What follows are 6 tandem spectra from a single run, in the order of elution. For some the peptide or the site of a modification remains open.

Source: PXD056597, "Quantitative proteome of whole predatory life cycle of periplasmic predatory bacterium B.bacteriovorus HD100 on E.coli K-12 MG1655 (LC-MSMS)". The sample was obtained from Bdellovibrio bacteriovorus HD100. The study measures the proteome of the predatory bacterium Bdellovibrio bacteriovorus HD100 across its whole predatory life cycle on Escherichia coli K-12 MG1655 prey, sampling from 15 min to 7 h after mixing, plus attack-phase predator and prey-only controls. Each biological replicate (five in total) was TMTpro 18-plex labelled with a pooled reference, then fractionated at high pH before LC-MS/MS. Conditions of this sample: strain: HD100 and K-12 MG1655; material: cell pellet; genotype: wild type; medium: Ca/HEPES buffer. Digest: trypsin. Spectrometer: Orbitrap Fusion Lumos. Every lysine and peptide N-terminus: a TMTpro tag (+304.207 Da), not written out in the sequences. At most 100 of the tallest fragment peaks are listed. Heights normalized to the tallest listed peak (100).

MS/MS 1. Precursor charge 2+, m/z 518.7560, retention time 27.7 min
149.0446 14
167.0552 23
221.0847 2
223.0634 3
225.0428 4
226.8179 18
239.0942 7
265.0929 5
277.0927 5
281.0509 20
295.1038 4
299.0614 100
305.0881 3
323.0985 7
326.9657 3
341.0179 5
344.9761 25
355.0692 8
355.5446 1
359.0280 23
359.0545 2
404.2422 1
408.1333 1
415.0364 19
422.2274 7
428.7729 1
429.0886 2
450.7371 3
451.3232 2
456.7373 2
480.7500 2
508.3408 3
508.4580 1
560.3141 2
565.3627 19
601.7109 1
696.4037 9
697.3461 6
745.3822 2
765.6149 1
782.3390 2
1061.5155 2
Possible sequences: no confident match

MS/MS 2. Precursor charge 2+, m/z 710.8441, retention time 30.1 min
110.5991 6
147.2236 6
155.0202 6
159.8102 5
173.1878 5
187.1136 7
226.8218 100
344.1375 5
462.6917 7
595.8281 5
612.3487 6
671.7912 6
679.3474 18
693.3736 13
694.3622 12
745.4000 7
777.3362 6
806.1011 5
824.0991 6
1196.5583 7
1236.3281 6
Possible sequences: unknown

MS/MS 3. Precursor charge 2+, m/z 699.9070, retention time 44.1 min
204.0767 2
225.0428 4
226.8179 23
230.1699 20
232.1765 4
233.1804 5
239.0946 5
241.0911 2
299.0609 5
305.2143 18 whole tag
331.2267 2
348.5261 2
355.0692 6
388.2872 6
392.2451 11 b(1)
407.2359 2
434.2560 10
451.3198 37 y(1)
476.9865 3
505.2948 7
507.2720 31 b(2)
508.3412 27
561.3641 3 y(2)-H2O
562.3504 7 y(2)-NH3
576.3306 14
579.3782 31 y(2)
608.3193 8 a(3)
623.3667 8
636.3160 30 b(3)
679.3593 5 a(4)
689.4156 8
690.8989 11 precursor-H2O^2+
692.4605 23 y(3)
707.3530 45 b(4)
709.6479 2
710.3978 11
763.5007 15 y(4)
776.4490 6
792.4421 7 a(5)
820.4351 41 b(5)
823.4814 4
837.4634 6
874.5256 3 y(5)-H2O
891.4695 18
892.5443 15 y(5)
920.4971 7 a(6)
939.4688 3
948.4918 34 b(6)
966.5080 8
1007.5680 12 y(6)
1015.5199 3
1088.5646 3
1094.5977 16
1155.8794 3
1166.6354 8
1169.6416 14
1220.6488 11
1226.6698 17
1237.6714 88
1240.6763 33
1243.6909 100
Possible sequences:
* SDEALQK (prob. 0.90)

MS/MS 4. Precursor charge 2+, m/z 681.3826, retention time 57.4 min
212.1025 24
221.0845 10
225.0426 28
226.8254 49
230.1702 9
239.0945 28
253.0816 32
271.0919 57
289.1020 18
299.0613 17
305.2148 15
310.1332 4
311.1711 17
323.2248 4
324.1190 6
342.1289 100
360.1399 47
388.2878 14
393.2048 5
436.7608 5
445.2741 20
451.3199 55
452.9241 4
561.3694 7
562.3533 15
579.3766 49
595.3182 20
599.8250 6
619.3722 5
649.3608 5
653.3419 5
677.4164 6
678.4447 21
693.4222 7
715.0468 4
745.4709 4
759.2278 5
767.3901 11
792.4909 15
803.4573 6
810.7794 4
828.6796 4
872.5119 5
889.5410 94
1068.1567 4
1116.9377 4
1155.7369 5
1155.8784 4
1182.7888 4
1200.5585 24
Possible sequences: no confident match

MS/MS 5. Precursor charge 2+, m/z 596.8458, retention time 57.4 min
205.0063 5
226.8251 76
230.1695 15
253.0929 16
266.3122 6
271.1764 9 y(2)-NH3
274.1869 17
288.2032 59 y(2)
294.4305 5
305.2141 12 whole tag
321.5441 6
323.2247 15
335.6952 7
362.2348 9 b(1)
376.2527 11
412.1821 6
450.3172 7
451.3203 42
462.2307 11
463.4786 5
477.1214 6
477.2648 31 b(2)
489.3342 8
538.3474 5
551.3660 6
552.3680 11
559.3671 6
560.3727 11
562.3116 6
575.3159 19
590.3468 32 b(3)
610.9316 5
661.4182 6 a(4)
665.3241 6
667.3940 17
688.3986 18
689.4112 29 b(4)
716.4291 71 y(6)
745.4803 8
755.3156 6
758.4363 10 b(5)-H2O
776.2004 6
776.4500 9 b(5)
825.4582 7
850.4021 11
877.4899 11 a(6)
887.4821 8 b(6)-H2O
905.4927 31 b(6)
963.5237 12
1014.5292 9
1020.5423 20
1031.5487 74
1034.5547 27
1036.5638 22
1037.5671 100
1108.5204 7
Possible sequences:
* GDLVSEIR (prob. 0.80)
* another sequence or form (prob. 0.20)

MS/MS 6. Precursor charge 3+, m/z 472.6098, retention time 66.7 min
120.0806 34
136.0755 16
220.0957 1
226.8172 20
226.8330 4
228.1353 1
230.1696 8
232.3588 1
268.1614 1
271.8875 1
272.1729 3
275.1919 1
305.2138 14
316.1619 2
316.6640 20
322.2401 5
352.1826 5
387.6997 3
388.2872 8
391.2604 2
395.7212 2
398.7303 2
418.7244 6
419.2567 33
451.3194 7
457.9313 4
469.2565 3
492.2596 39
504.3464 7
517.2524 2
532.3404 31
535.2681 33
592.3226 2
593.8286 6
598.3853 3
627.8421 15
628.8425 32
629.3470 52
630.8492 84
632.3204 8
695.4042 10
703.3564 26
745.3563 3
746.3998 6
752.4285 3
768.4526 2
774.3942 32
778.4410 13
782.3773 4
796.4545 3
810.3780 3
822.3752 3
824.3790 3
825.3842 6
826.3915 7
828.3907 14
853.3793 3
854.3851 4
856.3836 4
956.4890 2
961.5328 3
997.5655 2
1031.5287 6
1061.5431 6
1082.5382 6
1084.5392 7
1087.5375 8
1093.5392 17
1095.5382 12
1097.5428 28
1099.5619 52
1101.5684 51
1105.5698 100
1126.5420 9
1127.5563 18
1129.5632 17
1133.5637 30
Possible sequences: no peptide assigned